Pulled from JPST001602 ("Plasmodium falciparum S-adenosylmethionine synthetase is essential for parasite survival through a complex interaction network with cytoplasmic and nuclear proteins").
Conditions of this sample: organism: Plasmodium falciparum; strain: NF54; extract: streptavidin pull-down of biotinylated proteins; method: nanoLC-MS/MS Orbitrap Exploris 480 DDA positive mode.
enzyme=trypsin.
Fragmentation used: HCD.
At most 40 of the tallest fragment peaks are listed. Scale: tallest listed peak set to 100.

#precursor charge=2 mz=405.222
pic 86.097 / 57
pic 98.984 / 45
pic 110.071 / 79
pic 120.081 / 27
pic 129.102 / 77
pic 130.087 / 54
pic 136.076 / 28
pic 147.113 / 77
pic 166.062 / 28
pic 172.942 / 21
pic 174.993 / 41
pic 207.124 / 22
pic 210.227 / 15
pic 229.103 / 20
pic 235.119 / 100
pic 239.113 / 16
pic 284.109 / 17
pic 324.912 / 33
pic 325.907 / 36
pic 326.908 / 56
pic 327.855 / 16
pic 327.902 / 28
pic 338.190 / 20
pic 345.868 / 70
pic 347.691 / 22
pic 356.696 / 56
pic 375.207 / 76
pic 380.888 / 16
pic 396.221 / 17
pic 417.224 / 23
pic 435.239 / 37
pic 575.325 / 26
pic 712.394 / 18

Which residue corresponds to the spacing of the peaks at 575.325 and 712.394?
A gap of 137.069 fits histidine (H), residue mass 137.059.

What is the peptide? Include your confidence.
#1 PHTVPMK (very likely, 90%)

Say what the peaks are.
y1 +K 147.113, y3 +PM 375.207, y5 +TV 575.325, y6 +H 712.394, y6 2+ 356.696, b2 +PH 235.119, b4 +TV 435.239, y1-H2O 129.102, y1-NH3 130.087, y6-H2O 2+ 347.691, b4-H2O 417.224, a2 207.124, p-H2O 2+ 396.221, PM internal 229.103, HT internal 239.113, immonium H 110.071

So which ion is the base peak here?
m/z 235.119 is assigned as b2, that is, the first 2 residues (PH), charge 1+.